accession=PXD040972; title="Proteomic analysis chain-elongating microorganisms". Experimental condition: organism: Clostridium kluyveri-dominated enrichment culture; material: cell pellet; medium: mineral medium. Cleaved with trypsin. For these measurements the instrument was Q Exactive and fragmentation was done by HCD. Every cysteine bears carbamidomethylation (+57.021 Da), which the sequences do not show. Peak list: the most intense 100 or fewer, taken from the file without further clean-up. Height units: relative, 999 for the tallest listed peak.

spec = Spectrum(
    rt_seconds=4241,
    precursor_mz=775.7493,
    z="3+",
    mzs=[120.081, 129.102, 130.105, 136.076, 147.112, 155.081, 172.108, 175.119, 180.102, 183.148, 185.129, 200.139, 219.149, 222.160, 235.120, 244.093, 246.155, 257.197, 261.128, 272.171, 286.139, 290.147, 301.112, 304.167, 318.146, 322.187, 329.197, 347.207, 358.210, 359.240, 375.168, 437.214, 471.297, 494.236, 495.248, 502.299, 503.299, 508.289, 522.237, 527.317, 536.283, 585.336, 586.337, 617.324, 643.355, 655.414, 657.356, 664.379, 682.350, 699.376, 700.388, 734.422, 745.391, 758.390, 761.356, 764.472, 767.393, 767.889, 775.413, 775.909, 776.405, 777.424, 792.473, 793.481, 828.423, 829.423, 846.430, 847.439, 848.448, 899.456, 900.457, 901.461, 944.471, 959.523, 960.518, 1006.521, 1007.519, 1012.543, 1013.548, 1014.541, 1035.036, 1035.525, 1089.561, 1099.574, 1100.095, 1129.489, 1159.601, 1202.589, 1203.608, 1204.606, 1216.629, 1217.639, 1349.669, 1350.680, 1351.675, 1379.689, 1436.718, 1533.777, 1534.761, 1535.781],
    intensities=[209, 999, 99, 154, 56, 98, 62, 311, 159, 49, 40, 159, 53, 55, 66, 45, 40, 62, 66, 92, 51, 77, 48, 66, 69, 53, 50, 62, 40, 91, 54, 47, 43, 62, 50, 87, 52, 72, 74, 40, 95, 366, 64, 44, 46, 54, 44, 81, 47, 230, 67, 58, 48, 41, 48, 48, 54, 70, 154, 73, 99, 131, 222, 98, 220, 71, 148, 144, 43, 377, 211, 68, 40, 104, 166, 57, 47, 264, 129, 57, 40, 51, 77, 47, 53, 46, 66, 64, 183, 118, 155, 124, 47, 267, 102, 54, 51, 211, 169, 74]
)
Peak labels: 175.119 y1; 246.155 y2; 359.240 y3; 585.336 y5; 699.376 y6; 828.423 y7; 899.456 y8; 1012.543 y9; 1159.601 y10; 1216.629 y11; 1379.689 y12; 1436.718 y13; 1533.777 y14; 767.393 y14(2+); 1035.036 y19(2+); 257.197 b2; 129.102 b2(2+); 471.297 b4; 655.414 b6; 792.473 b7; 657.356 b12(2+); 682.350 y6-NH3; 758.390 y14-H2O(2+); 155.081 internal-PG; 185.129 internal-AI; 235.120 internal-HP; 244.093 internal-EN; 286.139 internal-VDA; 318.146 internal-PGY; 322.187 internal-AIH; 375.168 internal-PGYG; 437.214 internal-DAIH; 522.237 internal-PGYGF; 120.081 imm. F; 136.076 imm. Y; 586.337 y5 13C; 767.889 y14(2+) 13C; 793.481 b7 13C; 829.423 y7 13C; 900.457 y8 13C; 901.461 y8 13C2; 1013.548 y9 13C; 1217.639 y11 13C
Best hit: KKVDAIHPGYGFLAENPELAR
Confidence: 99%
Modifications: none; Formula: C106H165N29O30; Monoisotopic mass: 2324.2277 Da; Explained intensity: 56%; Bond coverage: 16 of 20; Precursor neutral mass: 2324.226 Da; Residues the ladder does not order: V3-D4, A5-I6, P17-E18